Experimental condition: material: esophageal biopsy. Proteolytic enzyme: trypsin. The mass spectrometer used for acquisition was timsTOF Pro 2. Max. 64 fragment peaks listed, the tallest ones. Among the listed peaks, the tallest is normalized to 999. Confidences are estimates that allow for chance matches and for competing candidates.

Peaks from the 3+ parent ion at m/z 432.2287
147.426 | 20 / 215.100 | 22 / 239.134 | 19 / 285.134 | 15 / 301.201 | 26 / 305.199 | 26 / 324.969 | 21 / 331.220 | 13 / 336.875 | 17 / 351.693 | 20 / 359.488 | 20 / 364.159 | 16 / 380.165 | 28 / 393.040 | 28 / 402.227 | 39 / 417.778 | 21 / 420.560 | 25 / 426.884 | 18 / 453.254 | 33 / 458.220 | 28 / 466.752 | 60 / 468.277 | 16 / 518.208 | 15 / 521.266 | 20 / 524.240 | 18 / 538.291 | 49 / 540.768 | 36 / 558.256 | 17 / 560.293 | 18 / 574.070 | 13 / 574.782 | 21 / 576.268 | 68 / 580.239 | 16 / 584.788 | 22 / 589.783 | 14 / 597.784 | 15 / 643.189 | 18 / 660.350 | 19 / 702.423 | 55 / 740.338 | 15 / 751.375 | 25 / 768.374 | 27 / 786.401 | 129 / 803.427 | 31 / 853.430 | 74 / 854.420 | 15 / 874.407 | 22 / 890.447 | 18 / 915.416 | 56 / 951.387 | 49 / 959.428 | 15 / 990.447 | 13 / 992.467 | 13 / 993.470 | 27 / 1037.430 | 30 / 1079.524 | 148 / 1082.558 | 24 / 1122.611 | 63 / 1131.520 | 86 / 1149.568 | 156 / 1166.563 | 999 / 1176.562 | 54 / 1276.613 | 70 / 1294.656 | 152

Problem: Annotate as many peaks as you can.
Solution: 331.22 y2, 468.28 y3, 351.69 y5^2+, 803.43 y6, 1079.52 y8, 1166.56 y9, 538.29 y4-NH3, 786.40 y6-NH3, 458.22 y7-NH3^2+, 574.78 y9-H2O^2+, 576.27 b5-NH3, 1294.66 p

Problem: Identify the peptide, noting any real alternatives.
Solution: KSFETFSHRR
Conf.: 0.90
Competing matches: n/a